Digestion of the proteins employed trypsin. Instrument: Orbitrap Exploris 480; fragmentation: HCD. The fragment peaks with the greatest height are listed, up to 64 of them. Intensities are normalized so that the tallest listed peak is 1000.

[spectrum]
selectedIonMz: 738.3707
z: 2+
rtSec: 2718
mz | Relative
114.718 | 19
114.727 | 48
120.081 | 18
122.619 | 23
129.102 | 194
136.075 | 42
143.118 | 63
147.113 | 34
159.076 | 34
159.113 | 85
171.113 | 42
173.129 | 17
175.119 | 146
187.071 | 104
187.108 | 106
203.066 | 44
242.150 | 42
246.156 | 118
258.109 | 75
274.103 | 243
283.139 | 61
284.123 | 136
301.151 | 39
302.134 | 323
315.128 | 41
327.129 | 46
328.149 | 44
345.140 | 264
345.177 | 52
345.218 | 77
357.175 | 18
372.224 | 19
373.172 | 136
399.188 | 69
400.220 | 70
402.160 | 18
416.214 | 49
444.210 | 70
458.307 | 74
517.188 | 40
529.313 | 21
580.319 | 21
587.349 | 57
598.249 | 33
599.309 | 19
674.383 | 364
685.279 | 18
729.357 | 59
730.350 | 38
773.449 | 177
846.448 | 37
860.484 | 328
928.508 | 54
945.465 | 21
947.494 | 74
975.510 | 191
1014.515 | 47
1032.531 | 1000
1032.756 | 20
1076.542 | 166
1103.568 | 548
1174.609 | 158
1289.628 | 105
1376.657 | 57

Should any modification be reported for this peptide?
No modifications to list.

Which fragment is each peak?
{"y1 +R": 175.119, "y2 +A": 246.156, "y4 +LV": 458.307, "y5 +E": 587.349, "y6 +S": 674.383, "y7 +V": 773.449, "y8 +S": 860.484, "y9 +D": 975.510, "y10 +G": 1032.531, "y11 +A": 1103.568, "y12 +A": 1174.609, "y13 +D": 1289.628, "y14 +S": 1376.657, "b2 +VS": 187.108, "b3 +D": 302.134, "b4 +A": 373.172, "b5 +A": 444.210, "y10-H2O": 1014.515, "b3-H2O": 284.123, "b7-H2O": 598.249, "b8-H2O": 685.279, "a2": 159.113, "a4": 345.177, "a5": 416.214, "prec-H2O++": 729.357, "VA-CO internal": 143.118, "DA-CO internal": 159.076, "VA internal": 171.113, "DA internal": 187.071, "SD internal": 203.066, "DAA internal": 258.109, "SDA internal": 274.103, "DAAG internal": 315.128, "SDAA internal": 345.140}

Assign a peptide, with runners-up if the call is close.
1. VSDAAGDSVSELVAR (99%)

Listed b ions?
b2, b3, b4 and b5.